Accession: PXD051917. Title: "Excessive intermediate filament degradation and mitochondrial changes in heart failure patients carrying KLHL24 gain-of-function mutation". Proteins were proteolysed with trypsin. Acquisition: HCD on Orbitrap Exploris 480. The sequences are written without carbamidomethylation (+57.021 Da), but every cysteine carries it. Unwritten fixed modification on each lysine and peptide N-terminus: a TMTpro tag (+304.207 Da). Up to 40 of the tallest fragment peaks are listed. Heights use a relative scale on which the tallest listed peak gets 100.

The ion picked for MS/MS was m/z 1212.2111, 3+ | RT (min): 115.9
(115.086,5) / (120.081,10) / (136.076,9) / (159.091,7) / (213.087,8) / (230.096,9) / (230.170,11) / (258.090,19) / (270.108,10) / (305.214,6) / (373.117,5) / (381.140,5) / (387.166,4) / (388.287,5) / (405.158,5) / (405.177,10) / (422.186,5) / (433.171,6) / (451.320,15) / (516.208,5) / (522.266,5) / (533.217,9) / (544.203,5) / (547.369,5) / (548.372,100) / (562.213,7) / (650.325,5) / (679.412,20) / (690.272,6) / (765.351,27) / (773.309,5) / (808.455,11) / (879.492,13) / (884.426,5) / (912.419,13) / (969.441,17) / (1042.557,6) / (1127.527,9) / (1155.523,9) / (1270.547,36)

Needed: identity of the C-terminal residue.
Lysine, written K.

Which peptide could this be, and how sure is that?
GCQDFGWDPCFQPDGYEQTYAEMPK (confident)

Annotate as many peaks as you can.
451.320 y1, 548.372 y2, 679.412 y3, 808.455 y4, 879.492 y5, 1042.557 y6, 522.266 b2, 650.325 b3, 765.351 b4, 912.419 b5, 969.441 b6, 1155.523 b7, 1270.547 b8, 884.426 a5, 1127.527 a7, 213.087 internal-DP, 230.096 internal-PC-CO, 258.090 internal-PC, 270.108 internal-PDG, 373.117 internal-DPC, 405.158 internal-PCF, 433.171 internal-PDGY, 533.217 internal-PCFQ, 562.213 internal-PDGYE, 690.272 internal-PDGYEQ, 120.081 F immonium, 136.076 Y immonium, 159.091 W immonium, 305.214 intact tag

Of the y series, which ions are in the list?
y1, y2, y3, y4, y5 and y6.

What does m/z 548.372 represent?
That peak, m/z 548.372, is y2: the last 2 residues (PK), charge 1+.

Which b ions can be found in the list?
b2, b3, b4, b5, b6, b7 and b8.